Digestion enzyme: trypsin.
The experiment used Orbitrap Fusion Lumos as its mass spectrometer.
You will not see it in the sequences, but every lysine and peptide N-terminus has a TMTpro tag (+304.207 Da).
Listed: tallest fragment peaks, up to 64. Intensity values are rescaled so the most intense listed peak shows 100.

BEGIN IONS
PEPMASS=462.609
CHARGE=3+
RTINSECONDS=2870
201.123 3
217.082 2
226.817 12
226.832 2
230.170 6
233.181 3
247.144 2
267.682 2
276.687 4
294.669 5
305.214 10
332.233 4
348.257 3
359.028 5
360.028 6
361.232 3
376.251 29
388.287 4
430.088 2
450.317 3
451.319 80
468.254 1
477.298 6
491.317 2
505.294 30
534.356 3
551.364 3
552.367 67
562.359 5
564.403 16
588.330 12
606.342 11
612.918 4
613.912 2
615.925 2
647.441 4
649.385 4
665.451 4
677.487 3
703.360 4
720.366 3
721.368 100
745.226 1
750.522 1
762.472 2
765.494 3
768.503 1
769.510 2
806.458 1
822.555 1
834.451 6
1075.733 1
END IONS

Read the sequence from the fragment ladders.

A neutral mass of 1384.805 Da follows from the precursor at m/z 462.609 with charge 3+.

y ions, from the C-terminus, starting at water plus a proton (19.018):
y1 451.319: +432.301 = K(+304.21)
y2 552.367: +101.048 = T
y3 665.451: +113.084 = L/I
MH+ - last y ion: 720.36 = an open gap

We read the b series from the N-terminus, starting from a proton (1.007):
b1 376.251: +375.244 = A with the terminal +304.21
b2 505.294: +129.043 = E
b3 606.342: +101.048 = T
b4 721.368: +115.026 = D
b5 834.451: +113.083 = L/I
Delta (MH+ - H2O - last b): 533.35 = a gap that may be K(+304.21) + T (this step gives no order)

Assigned peptide AETDLTK, theoretical mass 1384.806 Da. Caveat: nothing in these steps tells L from I.

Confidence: 0.99
Peak assignments: 217.082 [int(TD)], 267.682 [y2-H2O++], 276.687 [y2++], 305.214 [cleaved tag], 348.257 [a1], 376.251 [b1], 451.319 [y1], 477.298 [a2], 505.294 [b2], 534.356 [y2-H2O], 552.367 [y2], 588.330 [b3-H2O], 606.342 [b3], 647.441 [y3-H2O], 665.451 [y3], 703.360 [b4-H2O], 721.368 [b4], 762.472 [y4-H2O], 806.458 [a5], 834.451 [b5]